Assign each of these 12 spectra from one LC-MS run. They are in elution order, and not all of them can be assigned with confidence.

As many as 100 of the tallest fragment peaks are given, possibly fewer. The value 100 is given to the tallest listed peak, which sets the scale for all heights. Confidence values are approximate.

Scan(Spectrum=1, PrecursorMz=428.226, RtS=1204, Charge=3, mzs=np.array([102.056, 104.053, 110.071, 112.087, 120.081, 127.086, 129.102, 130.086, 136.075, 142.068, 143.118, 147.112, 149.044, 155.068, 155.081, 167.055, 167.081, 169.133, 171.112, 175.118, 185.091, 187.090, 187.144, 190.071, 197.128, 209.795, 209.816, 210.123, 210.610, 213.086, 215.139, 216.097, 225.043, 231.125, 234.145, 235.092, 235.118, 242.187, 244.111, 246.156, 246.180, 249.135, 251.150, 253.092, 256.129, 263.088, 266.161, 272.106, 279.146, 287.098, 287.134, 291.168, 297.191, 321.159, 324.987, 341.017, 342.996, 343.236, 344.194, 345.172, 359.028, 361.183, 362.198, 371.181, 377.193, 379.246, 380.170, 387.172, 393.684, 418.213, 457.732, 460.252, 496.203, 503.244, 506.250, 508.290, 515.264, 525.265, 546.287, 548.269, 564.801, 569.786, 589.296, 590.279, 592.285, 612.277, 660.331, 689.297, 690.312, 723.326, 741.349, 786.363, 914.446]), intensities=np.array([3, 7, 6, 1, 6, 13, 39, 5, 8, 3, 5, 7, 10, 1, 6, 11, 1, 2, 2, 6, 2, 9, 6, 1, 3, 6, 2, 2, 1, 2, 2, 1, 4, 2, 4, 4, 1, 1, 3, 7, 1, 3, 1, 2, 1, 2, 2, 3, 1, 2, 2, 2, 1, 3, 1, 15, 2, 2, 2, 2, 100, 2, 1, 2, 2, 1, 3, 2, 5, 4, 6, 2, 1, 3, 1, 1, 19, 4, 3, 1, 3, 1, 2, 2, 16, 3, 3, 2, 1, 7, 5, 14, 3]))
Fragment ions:
mz,ion
127.086,a2
129.102,y1-H2O
130.086,y1-NH3
147.112,y1
155.081,b2
256.129,b3
321.159,y2
393.684,y6^2+
418.213,y3
457.732,y7^2+
515.264,y4
564.801,y9^2+
786.363,y6
914.446,y7
Suggested sequence: GPTIKPC[+71.0371]PPC[+71.0371]K (90%)
Apparently also in the isolation window: HNGAPAFSPDGSK/3 at m/z 428.87, with y2 234.145, y3 291.168, b4 380.170, y5 503.244, y6 590.279

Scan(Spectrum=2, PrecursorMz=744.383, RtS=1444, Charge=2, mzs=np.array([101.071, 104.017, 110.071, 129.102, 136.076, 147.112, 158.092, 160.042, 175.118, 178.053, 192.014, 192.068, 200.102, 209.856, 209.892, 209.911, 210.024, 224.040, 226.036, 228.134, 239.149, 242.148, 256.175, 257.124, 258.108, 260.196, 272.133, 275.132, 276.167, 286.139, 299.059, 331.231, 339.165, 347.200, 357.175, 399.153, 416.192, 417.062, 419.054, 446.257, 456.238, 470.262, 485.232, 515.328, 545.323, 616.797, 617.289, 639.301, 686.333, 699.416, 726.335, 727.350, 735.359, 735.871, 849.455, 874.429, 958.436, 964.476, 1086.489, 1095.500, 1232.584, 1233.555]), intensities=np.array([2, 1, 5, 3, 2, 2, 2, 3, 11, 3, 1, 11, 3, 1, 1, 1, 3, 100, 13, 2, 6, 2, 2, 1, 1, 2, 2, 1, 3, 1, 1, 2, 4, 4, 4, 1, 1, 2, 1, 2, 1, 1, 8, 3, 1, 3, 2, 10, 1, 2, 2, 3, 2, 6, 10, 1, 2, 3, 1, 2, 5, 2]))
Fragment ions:
mz,ion
101.071,Imm-Q
110.071,Imm-H
136.076,Imm-Y
158.092,y1-NH3
175.118,y1
239.149,b2-NH3
256.175,b2
272.133,y2-NH3
616.797,y10^2+
639.301,b5
686.333,y11-NH3^2+
735.871,precursor-NH3^2+
849.455,y7
964.476,y8
1232.584,y10
Suggested sequence: VRHMDYGVQLNR (90%)
Modified residues: none; Chemical formula: C63H102N22O18S; Calculated mass: 1486.7463 Da

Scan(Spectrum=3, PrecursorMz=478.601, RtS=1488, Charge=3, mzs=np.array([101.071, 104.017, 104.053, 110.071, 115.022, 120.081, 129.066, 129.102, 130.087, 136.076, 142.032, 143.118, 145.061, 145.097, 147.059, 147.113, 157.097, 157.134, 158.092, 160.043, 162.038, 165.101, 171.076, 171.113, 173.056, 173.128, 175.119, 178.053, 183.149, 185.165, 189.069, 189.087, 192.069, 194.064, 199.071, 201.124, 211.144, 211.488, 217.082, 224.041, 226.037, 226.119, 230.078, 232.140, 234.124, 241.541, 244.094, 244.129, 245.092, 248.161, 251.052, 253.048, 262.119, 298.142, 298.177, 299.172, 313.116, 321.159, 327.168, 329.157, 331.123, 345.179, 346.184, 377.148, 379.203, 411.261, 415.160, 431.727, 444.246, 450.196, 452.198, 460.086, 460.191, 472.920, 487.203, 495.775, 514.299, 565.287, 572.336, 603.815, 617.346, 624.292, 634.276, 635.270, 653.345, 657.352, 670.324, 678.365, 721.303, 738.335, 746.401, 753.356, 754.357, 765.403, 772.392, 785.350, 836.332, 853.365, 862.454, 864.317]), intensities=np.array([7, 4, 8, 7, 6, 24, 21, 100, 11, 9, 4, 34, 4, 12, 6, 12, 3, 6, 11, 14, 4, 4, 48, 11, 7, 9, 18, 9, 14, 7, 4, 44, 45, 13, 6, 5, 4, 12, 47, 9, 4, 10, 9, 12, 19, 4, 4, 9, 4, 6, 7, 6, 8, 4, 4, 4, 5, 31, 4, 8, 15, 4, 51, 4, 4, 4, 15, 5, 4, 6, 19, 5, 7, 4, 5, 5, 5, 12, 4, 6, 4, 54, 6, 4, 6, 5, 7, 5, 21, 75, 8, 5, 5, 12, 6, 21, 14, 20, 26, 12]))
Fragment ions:
mz,ion
104.053,Imm-M
129.102,y1-H2O
130.087,y1-NH3
147.113,y1
211.144,b2-NH3
321.159,y2
431.727,y7^2+
444.246,b4
452.198,y3
472.920,precursor-NH3^3+
495.775,y8^2+
565.287,y4
572.336,b5
603.815,y10^2+
653.345,y11^2+
678.365,y5
765.403,y6
862.454,y7
Suggested sequence: KVTDKPSLLMC[+71.0371]K (90%)
Apparently also in the isolation window: TDNFMNGR/2 at m/z 477.71, with y1 175.119, b2 217.082, y2 232.140, b3 331.123, y3 346.184, y5 624.292, y6 738.335, y7 853.365

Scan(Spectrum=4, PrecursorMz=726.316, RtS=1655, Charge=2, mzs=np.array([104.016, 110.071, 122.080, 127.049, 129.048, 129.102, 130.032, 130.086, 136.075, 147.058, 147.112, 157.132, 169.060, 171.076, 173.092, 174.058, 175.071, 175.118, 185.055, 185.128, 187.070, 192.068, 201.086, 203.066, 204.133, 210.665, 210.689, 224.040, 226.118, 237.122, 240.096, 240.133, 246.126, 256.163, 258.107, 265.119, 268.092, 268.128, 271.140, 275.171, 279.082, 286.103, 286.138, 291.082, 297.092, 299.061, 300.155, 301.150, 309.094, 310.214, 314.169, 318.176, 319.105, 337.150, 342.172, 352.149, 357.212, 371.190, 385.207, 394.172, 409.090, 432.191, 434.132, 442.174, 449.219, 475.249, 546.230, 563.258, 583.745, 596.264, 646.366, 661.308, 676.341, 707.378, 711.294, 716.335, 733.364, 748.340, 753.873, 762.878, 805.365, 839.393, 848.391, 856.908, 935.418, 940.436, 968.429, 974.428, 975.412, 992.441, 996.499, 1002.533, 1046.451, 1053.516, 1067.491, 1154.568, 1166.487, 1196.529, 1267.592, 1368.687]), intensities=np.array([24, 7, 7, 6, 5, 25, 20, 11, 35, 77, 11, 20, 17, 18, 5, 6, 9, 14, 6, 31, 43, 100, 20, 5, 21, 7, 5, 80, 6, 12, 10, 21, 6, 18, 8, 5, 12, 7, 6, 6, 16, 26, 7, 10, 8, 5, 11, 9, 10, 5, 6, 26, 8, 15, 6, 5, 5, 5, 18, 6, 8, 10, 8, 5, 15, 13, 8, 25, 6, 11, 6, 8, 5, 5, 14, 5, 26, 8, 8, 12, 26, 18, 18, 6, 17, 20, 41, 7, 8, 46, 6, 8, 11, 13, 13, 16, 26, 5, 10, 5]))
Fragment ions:
mz,ion
129.102,y1-H2O
130.086,y1-NH3
147.112,y1
169.060,b2-H2O
187.070,b2
204.133,y2
268.128,b3-H2O
286.138,b3
301.150,y3-NH3
318.176,y3
319.105,internal-C[+71.0371]GS
432.191,y4-NH3
434.132,internal-C[+71.0371]GSD
442.174,b4-H2O
449.219,y4
546.230,y5-NH3
563.258,y5
583.745,y11^2+
676.341,y6
716.335,y7-NH3
733.364,y7
848.391,y8
935.418,y9
974.428,y10-H2O
975.412,y10-NH3
992.441,y10
1166.487,y11
Suggested sequence: EGVC[+71.0371]GSDGLNMNGK (60%); else EGVC[+71.0371]GSDGINMNGK (30%)
The I/L forms fit the peaks equally well.
Apparently also in the isolation window: ALAEVYGSADAQEK/2 at m/z 726.35, with b2 185.128, b3 256.163, b4 385.207, y4 475.249, y6 661.308, y7 748.340, y8 805.365, y9 968.429, y10 1067.491, y11 1196.529

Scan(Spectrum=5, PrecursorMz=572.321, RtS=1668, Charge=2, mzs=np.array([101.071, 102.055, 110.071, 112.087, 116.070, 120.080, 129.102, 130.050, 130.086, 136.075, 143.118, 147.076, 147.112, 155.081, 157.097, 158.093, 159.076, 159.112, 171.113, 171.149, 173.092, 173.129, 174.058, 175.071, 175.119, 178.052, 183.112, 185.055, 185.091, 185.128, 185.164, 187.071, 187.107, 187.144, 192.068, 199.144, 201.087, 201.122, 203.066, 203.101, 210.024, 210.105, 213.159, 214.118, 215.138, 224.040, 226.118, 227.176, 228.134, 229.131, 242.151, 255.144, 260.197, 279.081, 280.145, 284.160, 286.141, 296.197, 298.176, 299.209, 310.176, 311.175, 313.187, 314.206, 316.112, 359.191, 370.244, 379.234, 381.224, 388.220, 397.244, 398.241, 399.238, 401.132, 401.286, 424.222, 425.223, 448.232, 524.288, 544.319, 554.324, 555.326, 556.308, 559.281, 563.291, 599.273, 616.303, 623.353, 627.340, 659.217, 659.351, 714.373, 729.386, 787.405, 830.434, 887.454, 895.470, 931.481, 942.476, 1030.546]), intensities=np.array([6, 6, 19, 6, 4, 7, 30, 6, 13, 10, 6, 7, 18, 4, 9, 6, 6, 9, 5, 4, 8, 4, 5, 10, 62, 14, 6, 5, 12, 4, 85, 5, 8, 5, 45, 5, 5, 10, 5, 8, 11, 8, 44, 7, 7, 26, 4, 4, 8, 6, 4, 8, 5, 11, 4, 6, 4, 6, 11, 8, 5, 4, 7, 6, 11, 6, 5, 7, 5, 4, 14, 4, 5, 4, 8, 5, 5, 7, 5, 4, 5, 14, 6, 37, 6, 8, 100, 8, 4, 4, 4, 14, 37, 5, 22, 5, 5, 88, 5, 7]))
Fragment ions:
mz,ion
112.087,Imm-R-NH3
143.118,internal-LG-CO
155.081,internal-GP
158.093,y1-NH3
171.113,internal-LG
173.092,internal-AT
173.129,internal-VT-CO
175.119,y1
183.112,internal-VT-H2O
185.091,internal-TT-H2O
185.164,a2
187.144,internal-TL-CO
201.122,internal-VT
203.101,internal-TT
213.159,b2
215.138,internal-TL
226.118,internal-GPA
280.145,y5^2+
296.197,b3-H2O
314.206,b3
397.244,b4-H2O
559.281,y5
599.273,y6-NH3
616.303,y6
729.386,y7
830.434,y8
931.481,y9
1030.546,y10
Suggested sequence: IVTTLGPATDR (99%)
Modified residues: none; Chemical formula: C49H86N14O17; Calculated mass: 1142.6295 Da
Apparently also in the isolation window: AEDLSAHLMR/2 at m/z 571.79, with b2 201.087, b3 316.112, y5 627.340, y6 714.373, y8 942.476

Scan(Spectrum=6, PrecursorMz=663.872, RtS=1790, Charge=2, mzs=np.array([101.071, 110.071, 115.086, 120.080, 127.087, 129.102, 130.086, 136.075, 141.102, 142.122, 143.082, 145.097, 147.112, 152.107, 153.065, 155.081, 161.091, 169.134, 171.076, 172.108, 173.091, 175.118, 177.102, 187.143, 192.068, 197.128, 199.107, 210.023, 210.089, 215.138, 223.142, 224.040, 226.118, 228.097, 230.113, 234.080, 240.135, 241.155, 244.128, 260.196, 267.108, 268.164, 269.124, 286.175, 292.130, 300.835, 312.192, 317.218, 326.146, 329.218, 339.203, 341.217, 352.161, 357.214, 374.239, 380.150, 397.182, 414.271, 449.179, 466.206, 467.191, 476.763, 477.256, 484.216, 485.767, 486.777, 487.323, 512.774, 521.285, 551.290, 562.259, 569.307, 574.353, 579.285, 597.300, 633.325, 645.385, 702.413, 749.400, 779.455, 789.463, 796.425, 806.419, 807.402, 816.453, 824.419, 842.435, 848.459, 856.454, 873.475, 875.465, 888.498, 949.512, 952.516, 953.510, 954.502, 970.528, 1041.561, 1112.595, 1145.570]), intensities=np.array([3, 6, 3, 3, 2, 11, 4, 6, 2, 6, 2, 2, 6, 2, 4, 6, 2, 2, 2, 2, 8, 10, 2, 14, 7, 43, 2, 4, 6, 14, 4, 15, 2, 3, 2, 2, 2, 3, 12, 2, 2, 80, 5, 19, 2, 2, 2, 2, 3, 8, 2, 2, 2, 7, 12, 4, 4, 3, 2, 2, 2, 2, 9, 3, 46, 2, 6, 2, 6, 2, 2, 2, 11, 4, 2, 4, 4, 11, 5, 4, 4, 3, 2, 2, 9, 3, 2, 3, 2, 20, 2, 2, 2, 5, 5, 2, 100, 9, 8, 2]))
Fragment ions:
mz,ion
115.086,internal-AA-CO
127.087,internal-PG-CO
129.102,y1-H2O
130.086,y1-NH3
143.082,internal-AA
145.097,internal-TA-CO
147.112,y1
155.081,internal-PG
173.091,internal-TA
187.143,a2
197.128,b2-H2O
215.138,b2
226.118,internal-APG
240.135,internal-AAP
244.128,internal-TAA
260.196,y2
268.164,b3-H2O
269.124,internal-PGN
286.175,b3
317.218,y3
326.146,internal-PGNG
329.218,a4
339.203,b4-H2O
341.217,internal-IGGL
357.214,b4
374.239,y4
397.182,internal-PGNGA
476.763,y11-H2O^2+
477.256,y11-NH3^2+
484.216,internal-PGNGAS
485.767,y11^2+
487.323,y5
512.774,y12-NH3^2+
521.285,y12^2+
574.353,y6
645.385,y7
702.413,y8
816.453,y9
856.454,y10-NH3
873.475,y10
952.516,y11-H2O
953.510,b11
970.528,y11
1041.561,y12
1112.595,y13
Suggested sequence: LTAAPGNGASIGGLK (99%)
Modified residues: none; Chemical formula: C57H99N17O19; Calculated mass: 1325.7303 Da

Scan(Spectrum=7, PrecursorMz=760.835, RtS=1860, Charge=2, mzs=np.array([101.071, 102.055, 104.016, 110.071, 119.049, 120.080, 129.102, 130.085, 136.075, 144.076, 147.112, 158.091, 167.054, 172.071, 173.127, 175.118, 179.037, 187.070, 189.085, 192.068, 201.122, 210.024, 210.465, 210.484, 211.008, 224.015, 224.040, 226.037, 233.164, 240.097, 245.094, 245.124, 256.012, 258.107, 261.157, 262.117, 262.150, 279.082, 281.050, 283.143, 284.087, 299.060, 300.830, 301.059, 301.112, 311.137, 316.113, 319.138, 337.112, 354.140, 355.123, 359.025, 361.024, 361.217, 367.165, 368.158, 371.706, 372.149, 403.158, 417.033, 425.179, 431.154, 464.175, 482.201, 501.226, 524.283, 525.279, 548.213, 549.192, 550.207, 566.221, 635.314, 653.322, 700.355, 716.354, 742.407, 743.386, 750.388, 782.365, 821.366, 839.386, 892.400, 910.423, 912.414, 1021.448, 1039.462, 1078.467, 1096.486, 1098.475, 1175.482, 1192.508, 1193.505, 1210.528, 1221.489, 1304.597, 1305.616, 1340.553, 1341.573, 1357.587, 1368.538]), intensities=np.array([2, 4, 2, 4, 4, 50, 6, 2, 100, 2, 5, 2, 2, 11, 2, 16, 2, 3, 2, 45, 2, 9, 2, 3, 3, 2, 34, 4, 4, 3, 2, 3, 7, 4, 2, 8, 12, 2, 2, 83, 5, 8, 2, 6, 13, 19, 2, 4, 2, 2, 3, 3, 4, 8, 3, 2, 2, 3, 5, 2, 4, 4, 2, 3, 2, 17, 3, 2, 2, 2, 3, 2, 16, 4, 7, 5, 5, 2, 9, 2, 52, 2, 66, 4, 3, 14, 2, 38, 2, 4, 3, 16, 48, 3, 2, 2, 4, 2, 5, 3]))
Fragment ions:
mz,ion
102.055,Imm-E
120.080,Imm-F
136.075,Imm-Y
144.076,internal-NG-CO
158.091,y1-NH3
172.071,internal-NG
175.118,y1
187.070,internal-GE
240.097,internal-GEA-H2O
245.124,y2-NH3
258.107,internal-GEA
262.117,internal-FN
262.150,y2
283.143,a2
301.112,internal-NGE
311.137,b2
316.113,internal-GEE
319.138,internal-FNG
361.217,y3
372.149,internal-NGEA
425.179,b3
482.201,b4
524.283,y4
635.314,y5-H2O
653.322,y5
782.365,y6
839.386,y7
910.423,y8
1021.448,y9-H2O
1039.462,y9
1078.467,y10-H2O
1096.486,y10
1192.508,y11-H2O
1193.505,y11-NH3
1210.528,y11
1357.587,y12
Suggested sequence: YFNGEAGEEYVSR (99%)
Modified residues: none; Chemical formula: C67H93N17O24; Calculated mass: 1519.6579 Da

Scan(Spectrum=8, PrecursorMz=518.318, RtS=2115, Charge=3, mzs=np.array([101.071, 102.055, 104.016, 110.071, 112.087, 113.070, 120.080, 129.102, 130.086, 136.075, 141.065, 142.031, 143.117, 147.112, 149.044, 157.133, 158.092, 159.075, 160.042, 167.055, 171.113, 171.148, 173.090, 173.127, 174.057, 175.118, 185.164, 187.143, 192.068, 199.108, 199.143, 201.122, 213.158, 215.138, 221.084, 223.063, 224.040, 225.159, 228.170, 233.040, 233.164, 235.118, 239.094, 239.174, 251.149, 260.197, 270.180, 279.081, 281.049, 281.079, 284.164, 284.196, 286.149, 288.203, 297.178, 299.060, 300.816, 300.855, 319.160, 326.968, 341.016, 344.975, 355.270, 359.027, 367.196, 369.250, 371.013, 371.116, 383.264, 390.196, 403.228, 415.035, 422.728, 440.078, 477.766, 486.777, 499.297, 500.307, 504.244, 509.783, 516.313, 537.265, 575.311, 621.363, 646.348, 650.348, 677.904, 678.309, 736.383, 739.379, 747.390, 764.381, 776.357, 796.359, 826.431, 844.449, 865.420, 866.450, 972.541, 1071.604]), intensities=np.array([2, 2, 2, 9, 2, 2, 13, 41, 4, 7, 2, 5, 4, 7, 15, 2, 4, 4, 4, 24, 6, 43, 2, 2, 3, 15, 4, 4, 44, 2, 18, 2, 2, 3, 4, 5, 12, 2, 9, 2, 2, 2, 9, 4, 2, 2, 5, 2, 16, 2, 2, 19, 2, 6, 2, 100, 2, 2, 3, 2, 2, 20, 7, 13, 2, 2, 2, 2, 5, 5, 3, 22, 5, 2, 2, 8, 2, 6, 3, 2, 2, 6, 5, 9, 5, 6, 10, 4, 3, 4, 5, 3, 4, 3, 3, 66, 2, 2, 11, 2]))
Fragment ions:
mz,ion
102.055,Imm-E
112.087,Imm-R-NH3
158.092,y1-NH3
171.148,a2
175.118,y1
199.143,b2
270.180,internal-VLG
284.196,internal-LGL
286.149,y2-H2O
369.250,b4
383.264,internal-VLGL
422.728,y8^2+
477.766,y9-H2O^2+
486.777,y9^2+
575.311,y5
621.363,y12^2+
646.348,y6
677.904,y13^2+
747.390,y7
826.431,y8-H2O
844.449,y8
972.541,y9
1071.604,y10
Suggested sequence: VVLGLVKPTAGTLER (99%)
Modified residues: none; Chemical formula: C70H125N19O20; Calculated mass: 1551.9348 Da

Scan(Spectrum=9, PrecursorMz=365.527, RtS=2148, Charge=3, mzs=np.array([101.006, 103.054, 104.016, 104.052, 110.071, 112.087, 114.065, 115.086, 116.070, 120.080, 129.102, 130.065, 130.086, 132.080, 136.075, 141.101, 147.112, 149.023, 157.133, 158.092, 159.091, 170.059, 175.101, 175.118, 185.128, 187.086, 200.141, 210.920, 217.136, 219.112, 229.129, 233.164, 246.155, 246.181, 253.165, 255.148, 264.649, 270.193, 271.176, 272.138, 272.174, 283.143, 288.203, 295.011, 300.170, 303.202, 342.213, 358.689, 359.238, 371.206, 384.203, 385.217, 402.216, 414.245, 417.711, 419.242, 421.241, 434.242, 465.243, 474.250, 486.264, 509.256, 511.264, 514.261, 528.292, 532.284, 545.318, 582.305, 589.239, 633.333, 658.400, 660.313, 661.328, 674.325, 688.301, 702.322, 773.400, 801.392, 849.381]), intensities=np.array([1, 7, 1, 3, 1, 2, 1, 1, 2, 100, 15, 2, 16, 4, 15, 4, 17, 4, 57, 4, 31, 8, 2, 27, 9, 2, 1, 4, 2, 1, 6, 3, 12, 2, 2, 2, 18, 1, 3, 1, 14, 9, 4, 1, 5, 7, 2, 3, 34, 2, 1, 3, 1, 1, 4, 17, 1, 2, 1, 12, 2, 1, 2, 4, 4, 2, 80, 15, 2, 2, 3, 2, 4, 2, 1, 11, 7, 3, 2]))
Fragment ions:
mz,ion
104.052,Imm-M
112.087,Imm-R-NH3
120.080,Imm-F
129.102,y1-H2O
130.086,y1-NH3
147.112,y1
233.164,a2
246.181,y2
303.202,y3
385.217,internal-LRD
417.711,y7^2+
434.242,y4
465.243,y8-H2O^2+
474.250,y8^2+
514.261,internal-LRDE
532.284,b4
633.333,a5
661.328,b5
Suggested sequence: FLRDEMGVK (99%)
Modified residues: none; Chemical formula: C48H79N13O14S; Calculated mass: 1093.5590 Da

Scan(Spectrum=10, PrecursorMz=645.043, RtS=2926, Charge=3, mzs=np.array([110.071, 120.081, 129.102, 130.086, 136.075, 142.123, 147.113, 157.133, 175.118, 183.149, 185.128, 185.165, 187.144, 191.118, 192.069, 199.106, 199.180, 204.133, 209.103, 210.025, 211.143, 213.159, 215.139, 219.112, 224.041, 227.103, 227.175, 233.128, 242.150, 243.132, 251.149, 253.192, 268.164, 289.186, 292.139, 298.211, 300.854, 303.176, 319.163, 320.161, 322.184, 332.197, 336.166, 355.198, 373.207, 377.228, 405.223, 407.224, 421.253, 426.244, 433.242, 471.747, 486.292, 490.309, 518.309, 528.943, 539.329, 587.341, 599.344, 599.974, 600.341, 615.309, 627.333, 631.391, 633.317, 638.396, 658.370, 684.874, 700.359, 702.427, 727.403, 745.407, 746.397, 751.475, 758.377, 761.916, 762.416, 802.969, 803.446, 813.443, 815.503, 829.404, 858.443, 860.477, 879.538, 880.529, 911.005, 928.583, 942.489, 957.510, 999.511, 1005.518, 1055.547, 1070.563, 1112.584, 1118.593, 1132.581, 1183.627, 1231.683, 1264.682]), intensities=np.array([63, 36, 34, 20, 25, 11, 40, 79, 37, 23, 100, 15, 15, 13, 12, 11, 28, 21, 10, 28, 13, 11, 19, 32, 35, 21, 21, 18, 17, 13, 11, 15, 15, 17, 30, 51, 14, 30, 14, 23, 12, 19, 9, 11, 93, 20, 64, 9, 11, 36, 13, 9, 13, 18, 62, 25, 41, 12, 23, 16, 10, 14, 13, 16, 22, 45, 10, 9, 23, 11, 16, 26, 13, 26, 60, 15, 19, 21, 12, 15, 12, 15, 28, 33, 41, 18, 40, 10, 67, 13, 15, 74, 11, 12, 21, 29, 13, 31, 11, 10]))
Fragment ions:
mz,ion
110.071,Imm-H
129.102,y1-H2O
130.086,y1-NH3
136.075,Imm-Y
147.113,y1
157.133,a2
185.128,b2
268.164,internal-LPG
292.139,internal-PGH
298.211,b3
355.198,y3-H2O
373.207,y3
405.223,internal-LPGH
421.253,internal-GHLL
486.292,y4
518.309,internal-PGHLL
587.341,y5
658.370,y6
684.874,y12^2+
702.427,b7
727.403,y7-H2O
745.407,y7
761.916,y14^2+
762.416,y14^2+ iso1
815.503,b8
928.583,b9
1005.518,y9
1118.593,y10
1231.683,y11
Suggested sequence: LALLPGHLLPYSATLPEK (50%); else IALLPGHLLPYSATLPEK (50%)
The I/L forms fit the peaks equally well.

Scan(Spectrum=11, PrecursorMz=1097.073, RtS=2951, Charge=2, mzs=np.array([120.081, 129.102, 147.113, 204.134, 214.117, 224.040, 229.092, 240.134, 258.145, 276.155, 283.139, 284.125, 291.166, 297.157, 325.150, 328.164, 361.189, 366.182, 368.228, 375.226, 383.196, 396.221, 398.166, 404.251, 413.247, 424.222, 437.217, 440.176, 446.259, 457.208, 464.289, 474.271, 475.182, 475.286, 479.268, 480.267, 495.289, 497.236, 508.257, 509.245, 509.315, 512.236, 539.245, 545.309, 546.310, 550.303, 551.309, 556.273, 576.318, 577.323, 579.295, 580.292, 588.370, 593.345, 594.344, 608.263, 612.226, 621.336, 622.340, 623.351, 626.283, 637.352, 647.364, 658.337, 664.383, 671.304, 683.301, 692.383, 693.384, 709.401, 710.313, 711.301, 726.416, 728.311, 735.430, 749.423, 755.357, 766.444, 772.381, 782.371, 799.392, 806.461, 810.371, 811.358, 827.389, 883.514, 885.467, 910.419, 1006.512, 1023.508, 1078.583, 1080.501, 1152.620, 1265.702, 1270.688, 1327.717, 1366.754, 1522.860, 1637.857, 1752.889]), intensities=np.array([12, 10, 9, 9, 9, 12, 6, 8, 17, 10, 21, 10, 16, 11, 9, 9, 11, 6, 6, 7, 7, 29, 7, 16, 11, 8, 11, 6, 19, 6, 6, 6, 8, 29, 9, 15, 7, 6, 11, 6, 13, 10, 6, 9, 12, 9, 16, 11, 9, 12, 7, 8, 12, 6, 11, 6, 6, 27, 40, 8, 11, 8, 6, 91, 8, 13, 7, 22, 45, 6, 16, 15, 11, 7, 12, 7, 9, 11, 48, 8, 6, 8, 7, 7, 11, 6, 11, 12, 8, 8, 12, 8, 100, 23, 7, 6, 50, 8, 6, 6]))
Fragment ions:
mz,ion
129.102,a2
147.113,y1
229.092,internal-GNG
258.145,y2-H2O
276.155,y2
284.125,internal-PDA
328.164,b4
375.226,y3
398.166,internal-NPDA
424.222,b5-NH3
446.259,y4
512.236,internal-PDAVE
539.245,b6-NH3
556.273,b6
658.337,y6
671.304,b7
710.313,b8-H2O
711.301,b8-NH3
728.311,b8
755.357,y7-NH3
772.381,y7
799.392,a9
810.371,b9-NH3
827.389,b9
885.467,y8
910.419,b10-H2O
1023.508,b11-H2O
1078.583,y10-NH3
1152.620,y11
1265.702,y12
1366.754,y13
1522.860,y15
1637.857,y16
1752.889,y17
Suggested sequence: VGNGLDDGVTIGPLINPDAVEK (99%)
Modified residues: none; Chemical formula: C95H157N25O34; Calculated mass: 2192.1325 Da

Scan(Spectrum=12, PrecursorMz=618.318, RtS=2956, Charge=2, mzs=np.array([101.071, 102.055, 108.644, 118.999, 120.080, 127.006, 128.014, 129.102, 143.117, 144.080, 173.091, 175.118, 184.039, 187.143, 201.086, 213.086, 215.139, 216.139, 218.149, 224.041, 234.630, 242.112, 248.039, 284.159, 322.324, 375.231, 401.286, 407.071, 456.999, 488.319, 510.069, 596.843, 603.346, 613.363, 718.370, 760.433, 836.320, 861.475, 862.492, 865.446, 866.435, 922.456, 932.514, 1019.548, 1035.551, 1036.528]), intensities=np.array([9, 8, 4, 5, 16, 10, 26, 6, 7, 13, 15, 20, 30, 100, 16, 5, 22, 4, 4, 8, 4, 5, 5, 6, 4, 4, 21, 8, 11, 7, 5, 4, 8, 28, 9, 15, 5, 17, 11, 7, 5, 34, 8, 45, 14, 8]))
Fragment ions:
mz,ion
102.055,Imm-E
120.080,Imm-F
173.091,a2
175.118,y1
201.086,b2
375.231,y3
488.319,y4
603.346,y5
718.370,y6
865.446,y7
922.456,y8
1035.551,y9
Suggested sequence: AELGFDDLLSR (99%)
Modified residues: none; Chemical formula: C54H86N14O19; Calculated mass: 1234.6194 Da
Apparently also in the isolation window: TLSATFPDILR/2 at m/z 617.34, with b2 215.139, y3 401.286, y5 613.363, y6 760.433, y7 861.475, y8 932.514, y9 1019.548

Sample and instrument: The proteins were cleaved with trypsin. The spectra were recorded on Q Exactive HF.